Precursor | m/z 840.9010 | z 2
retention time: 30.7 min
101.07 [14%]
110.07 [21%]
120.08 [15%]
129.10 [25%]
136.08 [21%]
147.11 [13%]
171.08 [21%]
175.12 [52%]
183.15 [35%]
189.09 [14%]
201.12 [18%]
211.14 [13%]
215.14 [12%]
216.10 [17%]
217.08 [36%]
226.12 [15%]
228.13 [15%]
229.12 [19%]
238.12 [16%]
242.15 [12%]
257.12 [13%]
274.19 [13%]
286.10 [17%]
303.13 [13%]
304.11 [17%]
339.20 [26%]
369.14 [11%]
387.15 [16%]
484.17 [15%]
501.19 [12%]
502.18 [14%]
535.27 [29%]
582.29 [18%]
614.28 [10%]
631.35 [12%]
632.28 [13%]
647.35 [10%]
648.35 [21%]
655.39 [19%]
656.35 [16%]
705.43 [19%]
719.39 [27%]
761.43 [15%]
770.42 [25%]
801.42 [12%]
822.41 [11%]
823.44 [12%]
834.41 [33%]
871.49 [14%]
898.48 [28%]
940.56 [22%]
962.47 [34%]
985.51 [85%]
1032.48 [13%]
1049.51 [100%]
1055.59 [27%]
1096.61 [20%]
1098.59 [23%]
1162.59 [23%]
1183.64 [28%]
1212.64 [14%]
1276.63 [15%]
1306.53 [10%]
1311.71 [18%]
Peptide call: TDSTNLSQDALNM(ox)VR
Est. probability: 0.99
Mods: oxidation on M13
Precursor error: +5.3 ppm
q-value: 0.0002
Observed mass: 1679.787 Da
Order taken from the database: T1-D2, N12-M13
Explained peaks: 1049.51 [y(9)] | 985.51 [y(9)-CH4SO] | 175.12 [y(1)] | 217.08 [b(2)] | 962.47 [y(8)] | 834.41 [y(7)] | 535.27 [y(4)] | 898.48 [y(8)-CH4SO] | 719.39 [y(6)] | 770.42 [y(7)-CH4SO] | 1162.59 [y(10)] | 1098.59 [y(10)-CH4SO] | 648.35 [y(5)] | 655.39 [y(6)-CH4SO] | 286.10 [b(3)-H2O] | 304.11 [b(3)] | 387.15 [b(4)-H2O] | 1276.63 [y(11)] | 101.07 [imm(Q)] | 502.18 [b(5)-NH3] | 189.09 [a(2)] | 1032.48 [y(9)-NH3] | 274.19 [y(2)] | 303.13 [int(STN)] | 501.19 [b(5)-H2O] | 614.28 [b(6)-H2O]

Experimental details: Cleaved with trypsin. MS instrument: Q Exactive.